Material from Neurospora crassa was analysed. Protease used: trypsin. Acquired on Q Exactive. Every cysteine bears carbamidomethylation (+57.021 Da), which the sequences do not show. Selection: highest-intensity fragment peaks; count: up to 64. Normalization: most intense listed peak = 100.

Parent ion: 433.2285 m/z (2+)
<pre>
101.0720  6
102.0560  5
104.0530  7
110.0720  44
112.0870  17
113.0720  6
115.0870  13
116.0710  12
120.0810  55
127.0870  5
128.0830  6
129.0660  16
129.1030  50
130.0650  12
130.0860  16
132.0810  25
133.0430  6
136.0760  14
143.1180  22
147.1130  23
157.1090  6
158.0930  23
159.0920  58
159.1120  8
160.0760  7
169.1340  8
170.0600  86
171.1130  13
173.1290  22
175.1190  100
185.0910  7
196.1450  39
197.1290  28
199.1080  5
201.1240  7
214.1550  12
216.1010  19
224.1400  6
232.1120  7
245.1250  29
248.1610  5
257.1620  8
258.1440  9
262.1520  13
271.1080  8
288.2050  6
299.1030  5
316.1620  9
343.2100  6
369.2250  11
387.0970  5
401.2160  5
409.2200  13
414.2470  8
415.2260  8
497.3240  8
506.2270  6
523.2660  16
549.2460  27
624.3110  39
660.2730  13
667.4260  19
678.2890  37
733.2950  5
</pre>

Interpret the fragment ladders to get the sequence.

Precursor at m/z 433.2285 and 2+, hence neutral mass 864.442 Da.

y series, reading in from the C-terminus, initial value water plus a proton (19.018):
y1 175.1190: +156.1012 = R
y2 262.1520: +87.0330 = S
y3 409.2200: +147.0680 = F
y4 523.2660: +114.0460 = N
y5 624.3110: +101.0450 = T
Last y ion to whole peptide (MH+): 241.14 = perhaps L/I + Q (order unknown)

These steps get as far as [241.14]TNFSR, leaving the gaps open.

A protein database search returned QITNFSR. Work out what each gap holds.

241.14 = QI (calculated 241.143)
The peptide's calculated mass is 864.445 Da.

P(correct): 99%
Assignments: {"y1": 175.1190, "imm F": 120.0810, "y5": 624.3110, "y2-17": 245.1250, "y1-17": 158.0930, "imm R-17": 112.0870, "y4": 523.2660, "y3": 409.2200, "y2": 262.1520, "a2": 214.1550, "y1-18": 157.1090, "a1": 101.0720, "b2-18": 224.1400}